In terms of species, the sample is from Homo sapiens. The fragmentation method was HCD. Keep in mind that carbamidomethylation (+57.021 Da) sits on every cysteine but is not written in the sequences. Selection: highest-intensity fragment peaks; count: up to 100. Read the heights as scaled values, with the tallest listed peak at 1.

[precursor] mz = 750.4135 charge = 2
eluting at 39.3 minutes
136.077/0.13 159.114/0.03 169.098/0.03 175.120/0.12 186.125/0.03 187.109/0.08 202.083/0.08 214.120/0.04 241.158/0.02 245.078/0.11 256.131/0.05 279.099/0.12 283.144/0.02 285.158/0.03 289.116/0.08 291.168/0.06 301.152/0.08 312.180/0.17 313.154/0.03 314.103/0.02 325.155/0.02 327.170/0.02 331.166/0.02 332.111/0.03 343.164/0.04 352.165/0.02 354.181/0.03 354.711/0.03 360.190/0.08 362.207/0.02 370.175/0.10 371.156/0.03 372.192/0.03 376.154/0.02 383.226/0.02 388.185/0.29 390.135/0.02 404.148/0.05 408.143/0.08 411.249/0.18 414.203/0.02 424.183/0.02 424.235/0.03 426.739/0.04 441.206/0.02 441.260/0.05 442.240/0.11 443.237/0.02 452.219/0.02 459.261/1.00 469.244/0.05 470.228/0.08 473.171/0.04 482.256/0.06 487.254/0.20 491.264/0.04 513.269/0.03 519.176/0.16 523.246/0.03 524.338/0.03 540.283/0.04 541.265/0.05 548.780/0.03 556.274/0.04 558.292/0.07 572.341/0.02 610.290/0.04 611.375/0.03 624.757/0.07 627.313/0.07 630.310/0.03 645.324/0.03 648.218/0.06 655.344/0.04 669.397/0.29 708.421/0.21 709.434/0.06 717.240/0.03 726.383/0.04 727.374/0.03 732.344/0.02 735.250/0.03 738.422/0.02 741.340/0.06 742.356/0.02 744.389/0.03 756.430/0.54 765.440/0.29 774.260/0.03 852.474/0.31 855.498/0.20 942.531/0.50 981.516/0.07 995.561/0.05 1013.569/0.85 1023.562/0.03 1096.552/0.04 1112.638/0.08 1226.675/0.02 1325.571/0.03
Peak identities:
291.17 → y3 +GSK
362.21 → y4 +A
459.26 → y5 +P
572.34 → y6 +I
669.40 → y7 +P
756.43 → y8 +S
855.50 → y9 +V
942.53 → y10 +S
1013.57 → y11 +A
1112.64 → y12 +V
1226.68 → y13 +N
187.11 → b2 +VS
388.19 → b4 +SN
487.25 → b5 +V
558.29 → b6 +A
645.32 → b7 +S
744.39 → b8 +V
738.42 → y8-H2O
995.56 → y11-H2O
169.10 → b2-H2O
256.13 → b3-H2O
370.18 → b4-H2O
371.16 → b4-NH3
469.24 → b5-H2O
470.23 → b5-NH3
540.28 → b6-H2O
541.27 → b6-NH3
627.31 → b7-H2O
726.38 → b8-H2O
727.37 → b8-NH3
1023.56 → b11-H2O
159.11 → a2
360.19 → a4
186.13 → internal-NV-CO
202.08 → internal-SN
214.12 → internal-NV
283.14 → internal-SNV-H2O
285.16 → internal-NVA
289.12 → internal-SSN
301.15 → internal-SNV
313.15 → internal-PAGS
372.19 → internal-SNVA
Top hit: VSSNVASVSPIPAGSK
Match confidence: 0.99
Mods: none
Monoisotopic mass: 1498.7991 Da
Error: +8.9 ppm
Intensity explained: 61%
Bond coverage: 12 of 15
Organism: Homo sapiens
Measured neutral mass: 1498.812 Da
Residues the ladder does not order: V1-S2, G14-K16